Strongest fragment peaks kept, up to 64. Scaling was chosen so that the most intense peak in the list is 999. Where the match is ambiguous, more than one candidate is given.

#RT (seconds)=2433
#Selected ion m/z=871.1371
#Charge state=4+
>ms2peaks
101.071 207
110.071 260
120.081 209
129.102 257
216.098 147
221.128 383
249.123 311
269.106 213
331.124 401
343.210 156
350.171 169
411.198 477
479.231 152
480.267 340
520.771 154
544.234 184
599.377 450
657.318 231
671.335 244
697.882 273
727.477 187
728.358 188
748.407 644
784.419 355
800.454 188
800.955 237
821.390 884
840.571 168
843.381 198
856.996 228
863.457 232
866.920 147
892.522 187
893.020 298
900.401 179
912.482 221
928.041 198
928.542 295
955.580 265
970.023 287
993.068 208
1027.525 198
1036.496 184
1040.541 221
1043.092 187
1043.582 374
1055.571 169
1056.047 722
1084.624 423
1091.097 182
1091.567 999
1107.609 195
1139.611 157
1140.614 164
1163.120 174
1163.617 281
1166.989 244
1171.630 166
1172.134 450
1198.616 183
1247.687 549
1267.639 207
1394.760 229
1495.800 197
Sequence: HMGFALADGPEIEDEFHCFDALNTPEDHPAR [90%]
Modified residues: none
Elemental formula: C152H217N41O50S2
Theoretical neutral mass: 3480.5139 Da
Cleavages seen: 10 of 30
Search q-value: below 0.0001
Protein's organism: Akkermansia muciniphila
Neutral mass: 3480.519 Da
Order not fixed by the main ion series: H1-M2, G3-A5, P10-A21, L22-T24, P25-D27, P29-R31
Labelled peaks: y3 = 343.210; y4 = 480.267; y7 = 821.390; y7(2+) = 411.198; b2 = 269.106; b5 = 544.234; b6 = 657.318; b7 = 728.358; b8 = 843.381; b9 = 900.401; b21(2+) = 1166.989; immonium H = 110.071; immonium F = 120.081

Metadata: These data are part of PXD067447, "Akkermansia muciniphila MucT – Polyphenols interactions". The biological material was derived from Akkermansia muciniphila ATCC BAA-835. Experimental condition: strain: MucT (ATCC BAA-835); material: cells; medium: basal medium; treatment: vehicle control; time: 12 h. Protease: trypsin. Fragmentation by HCD; spectra measured on Orbitrap Exploris 480.